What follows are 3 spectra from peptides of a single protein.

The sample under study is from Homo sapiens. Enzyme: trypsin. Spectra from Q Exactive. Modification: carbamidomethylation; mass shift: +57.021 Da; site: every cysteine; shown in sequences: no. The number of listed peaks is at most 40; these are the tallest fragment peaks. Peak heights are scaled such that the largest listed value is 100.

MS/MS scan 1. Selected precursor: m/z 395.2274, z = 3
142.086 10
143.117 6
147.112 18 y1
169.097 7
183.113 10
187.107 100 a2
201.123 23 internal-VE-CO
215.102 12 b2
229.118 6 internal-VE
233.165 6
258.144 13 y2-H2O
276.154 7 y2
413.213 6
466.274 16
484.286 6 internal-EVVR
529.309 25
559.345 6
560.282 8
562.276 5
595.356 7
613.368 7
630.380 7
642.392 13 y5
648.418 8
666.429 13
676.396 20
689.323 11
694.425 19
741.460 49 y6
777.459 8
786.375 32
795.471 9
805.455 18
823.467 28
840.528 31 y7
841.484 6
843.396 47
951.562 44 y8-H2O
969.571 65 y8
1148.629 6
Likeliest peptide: DVEVVRPLEK, 99%

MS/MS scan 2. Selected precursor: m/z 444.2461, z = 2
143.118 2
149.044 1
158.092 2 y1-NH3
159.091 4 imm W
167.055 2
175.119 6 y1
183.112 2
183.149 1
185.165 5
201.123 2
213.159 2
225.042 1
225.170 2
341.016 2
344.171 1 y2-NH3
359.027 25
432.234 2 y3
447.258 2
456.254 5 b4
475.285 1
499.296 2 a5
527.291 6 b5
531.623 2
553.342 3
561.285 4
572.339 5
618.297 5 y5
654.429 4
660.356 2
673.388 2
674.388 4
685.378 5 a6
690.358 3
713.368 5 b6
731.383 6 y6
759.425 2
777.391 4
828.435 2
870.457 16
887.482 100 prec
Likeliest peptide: RLGEAWR, 99%

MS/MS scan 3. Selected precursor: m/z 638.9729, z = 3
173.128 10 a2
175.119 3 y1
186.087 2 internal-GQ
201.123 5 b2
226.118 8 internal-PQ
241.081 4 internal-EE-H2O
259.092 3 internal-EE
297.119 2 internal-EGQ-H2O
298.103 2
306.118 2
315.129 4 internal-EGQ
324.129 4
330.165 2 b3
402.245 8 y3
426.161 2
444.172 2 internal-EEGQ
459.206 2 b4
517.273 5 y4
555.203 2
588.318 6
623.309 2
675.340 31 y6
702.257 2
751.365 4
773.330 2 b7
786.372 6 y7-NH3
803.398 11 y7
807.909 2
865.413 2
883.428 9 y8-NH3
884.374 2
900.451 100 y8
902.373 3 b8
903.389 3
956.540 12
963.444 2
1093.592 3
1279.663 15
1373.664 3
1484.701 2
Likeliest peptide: SLEEEGQELPQSADVQR, 99%

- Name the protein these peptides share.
  Nestin (NES, P48681).